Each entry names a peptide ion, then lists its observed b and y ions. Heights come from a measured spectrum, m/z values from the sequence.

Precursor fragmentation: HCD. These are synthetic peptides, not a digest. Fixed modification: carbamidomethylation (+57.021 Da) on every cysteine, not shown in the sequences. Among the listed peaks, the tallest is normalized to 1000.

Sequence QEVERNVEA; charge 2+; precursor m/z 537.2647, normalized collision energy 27
[219.098,250] y2; [258.108,375] b2; [357.177,125] b3; [378.685,62] b6^2+; [428.220,125] b7^2+
[492.741,500] b8^2+; [588.310,188] y5; [717.353,500] y6; [756.363,125] b6; [816.421,1000] y7
[855.432,375] b7; [945.464,188] y8

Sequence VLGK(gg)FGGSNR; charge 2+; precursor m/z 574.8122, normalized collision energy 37
[175.119,100] y1; [213.160,130] b2; [289.162,110] y2; [433.215,90] y4; [440.225,70] y7^2+
[468.736,60] y8^2+; [490.237,530] y5; [512.319,20] b4; [525.278,40] y9^2+; [637.305,1000] y6
[879.443,130] y7; [936.465,900] y8; [1049.549,90] y9

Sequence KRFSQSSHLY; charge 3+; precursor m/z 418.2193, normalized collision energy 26
[182.081,320] y1; [260.156,20] b4^2+; [295.165,190] y2; [303.648,20] y5^2+; [324.185,10] b5^2+
[411.217,10] b7^2+; [432.224,40] y3; [479.746,1000] b8^2+; [519.256,50] y4; [536.288,330] b9^2+
[562.778,80] y9^2+; [606.288,210] y5; [821.426,50] b7; [958.485,10] b8

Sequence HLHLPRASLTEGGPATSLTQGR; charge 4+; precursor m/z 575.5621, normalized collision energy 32
[175.119,80] y1; [232.140,60] y2; [251.150,330] b2; [360.199,120] y3; [388.209,30] b3
[438.242,40] b12^3+; [457.249,100] b13^3+; [461.247,480] y4; [465.754,20] y9^2+; [489.600,30] b14^3+
[501.293,30] b4; [513.304,20] b9^2+; [546.962,60] b16^3+; [563.828,80] b10^2+; [574.331,220] y5
[575.973,140] b17^3+; [628.349,100] b11^2+; [656.860,100] b12^2+; [661.363,360] y6; [685.370,1000] b13^2+
[733.897,40] b14^2+; [762.410,320] y7; [769.415,160] b15^2+; [833.448,110] y8; [863.455,30] b17^2+

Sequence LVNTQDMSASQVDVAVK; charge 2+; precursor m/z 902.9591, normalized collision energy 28
[147.113,312] y1; [213.160,375] b2; [246.181,188] y2; [317.218,438] y3; [327.203,375] b3
[416.287,250] y4; [428.250,188] b4; [531.314,312] y5; [556.309,62] b5; [630.382,188] y6
[671.336,188] b6; [758.441,62] y7; [796.883,125] y15^2+; [802.376,62] b7; [845.473,688] y8
[916.510,562] y9; [1003.542,1000] y10; [1134.582,500] y11; [1249.609,938] y12; [1377.668,312] y13
[1478.716,250] y14

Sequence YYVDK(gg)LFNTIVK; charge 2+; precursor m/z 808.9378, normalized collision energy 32
[147.113,230] y1; [246.181,300] y2; [327.134,1000] b2; [359.265,90] y3; [426.202,80] b3
[460.313,160] y4; [538.827,130] y8^2+; [541.229,70] b4; [574.356,290] y5; [596.340,130] y9^2+
[629.809,20] b9^2+; [645.874,170] y10^2+; [686.351,20] b10^2+; [721.424,640] y6; [727.406,70] y11^2+
[783.367,70] b5; [834.508,570] y7; [896.451,100] b6; [1043.520,50] b7; [1076.646,290] y8
[1157.563,20] b8; [1191.673,690] y9; [1258.610,40] b9; [1290.742,490] y10; [1371.694,20] b10
[1453.805,40] y11; [1470.763,10] b11

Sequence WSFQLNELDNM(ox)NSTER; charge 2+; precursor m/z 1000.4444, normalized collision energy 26
[175.119,250] y1; [274.119,180] b2; [304.162,110] y2; [405.209,190] y3; [421.187,90] b3
[492.241,200] y4; [549.246,380] b4; [662.330,300] b5; [726.325,60] y12^2+; [753.320,160] y6
[776.373,140] b6; [790.354,140] y13^2+; [863.889,500] y14^2+; [867.362,560] y7; [905.415,180] b7
[907.405,100] y15^2+; [982.389,1000] y8; [1018.499,120] b8; [1095.474,650] y9; [1133.526,130] b9
[1224.516,450] y10; [1338.559,890] y11; [1451.643,400] y12; [1579.702,60] y13

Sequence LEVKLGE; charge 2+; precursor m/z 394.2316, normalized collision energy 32
[148.060,250] y1; [205.082,220] y2; [243.134,500] b2; [318.166,350] y3; [446.261,950] y4
[470.297,510] b4; [545.329,1000] y5; [674.372,420] y6

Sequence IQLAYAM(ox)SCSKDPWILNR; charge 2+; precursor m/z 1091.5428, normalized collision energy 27
[175.119,30] y1; [242.150,100] b2; [289.162,30] y2; [355.234,70] b3; [402.246,120] y3
[426.271,70] b4; [515.330,20] y4; [589.334,30] b5; [660.372,20] b6; [797.379,50] y13^2+
[798.462,1000] y6; [807.407,20] b7; [878.911,150] y14^2+; [913.489,150] y7; [914.429,120] y15^2+
[970.971,140] y16^2+; [1128.616,30] y9; [1288.647,30] y10; [1375.679,90] y11; [1384.624,380] b12
[1522.714,30] y12; [1593.751,60] y13

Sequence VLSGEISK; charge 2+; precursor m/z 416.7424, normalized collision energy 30
[147.113,40] y1; [213.160,160] b2; [234.145,290] y2; [347.229,130] y3; [476.271,20] y4
[533.293,90] y5; [620.325,1000] y6; [733.409,280] y7

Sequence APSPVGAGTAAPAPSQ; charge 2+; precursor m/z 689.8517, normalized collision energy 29
[147.076,200] y1; [169.097,30] b2; [234.108,170] y2; [256.129,20] b3; [331.161,1000] y3
[353.182,20] b4; [402.198,40] y4; [452.250,30] b5; [499.251,240] y5; [509.272,40] b6
[570.288,50] y6; [580.309,50] b7; [637.330,20] b8; [738.378,40] b9; [809.415,110] b10
[880.452,210] b11; [977.505,30] b12; [1048.542,290] b13; [1232.627,20] b15

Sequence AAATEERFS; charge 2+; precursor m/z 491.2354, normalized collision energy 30
[106.050,40] y1; [143.081,860] b2; [214.119,230] b3; [253.118,40] y2; [315.166,60] b4
[334.156,20] y5^2+; [365.180,10] b7^2+; [384.680,170] y6^2+; [409.219,110] y3; [420.198,60] y7^2+
[455.717,10] y8^2+; [538.262,450] y4; [667.305,690] y5; [729.353,50] b7; [768.352,920] y6
[839.389,1000] y7; [910.427,110] y8

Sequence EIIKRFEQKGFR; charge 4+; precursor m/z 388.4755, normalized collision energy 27
[175.119,190] y1; [190.108,48] y3^2+; [254.156,48] y4^2+; [318.185,71] y5^2+; [322.187,167] y2
[356.218,71] b3; [356.530,71] y8^3+; [379.209,1000] y3; [399.228,428] y9^3+; [436.923,881] y10^3+
[456.240,48] y7^2+; [458.766,71] b7^2+; [459.594,24] b11^3+; [474.617,95] y11^3+; [507.304,95] y4
[522.795,71] b8^2+; [534.291,48] y8^2+; [598.338,190] y9^2+; [654.880,24] y10^2+